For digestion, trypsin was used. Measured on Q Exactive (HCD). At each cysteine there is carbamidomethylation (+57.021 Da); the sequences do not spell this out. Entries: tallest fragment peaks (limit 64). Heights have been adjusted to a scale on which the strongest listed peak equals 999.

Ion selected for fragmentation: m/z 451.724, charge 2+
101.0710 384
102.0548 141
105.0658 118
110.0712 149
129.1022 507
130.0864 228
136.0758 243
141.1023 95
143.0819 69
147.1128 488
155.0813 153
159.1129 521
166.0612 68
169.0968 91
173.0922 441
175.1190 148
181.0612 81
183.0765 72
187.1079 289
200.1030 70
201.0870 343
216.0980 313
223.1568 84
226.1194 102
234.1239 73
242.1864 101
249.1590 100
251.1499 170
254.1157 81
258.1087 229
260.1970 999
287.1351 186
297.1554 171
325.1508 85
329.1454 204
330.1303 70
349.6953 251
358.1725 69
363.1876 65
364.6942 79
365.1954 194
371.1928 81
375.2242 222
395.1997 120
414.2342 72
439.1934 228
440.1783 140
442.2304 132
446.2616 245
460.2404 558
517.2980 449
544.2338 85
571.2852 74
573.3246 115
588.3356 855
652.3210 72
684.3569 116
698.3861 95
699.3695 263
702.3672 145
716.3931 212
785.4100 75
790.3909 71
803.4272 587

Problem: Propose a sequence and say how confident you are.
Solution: AEELPSEK (confidence 90%)

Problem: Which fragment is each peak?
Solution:
- y(4), 460.2404
- y(1)-H2O, 129.1022
- y(1), 147.1128
- a(2), 173.0922
- b(2), 201.0870
- y(1)-NH3, 130.0864
- y(6), 702.3672
- imm(E), 102.0548
- y(4)-H2O, 442.2304
- y(6)-H2O, 684.3569
- y(5), 573.3246
- b(2)-H2O, 183.0765
- b(3), 330.1303
- y(3), 363.1876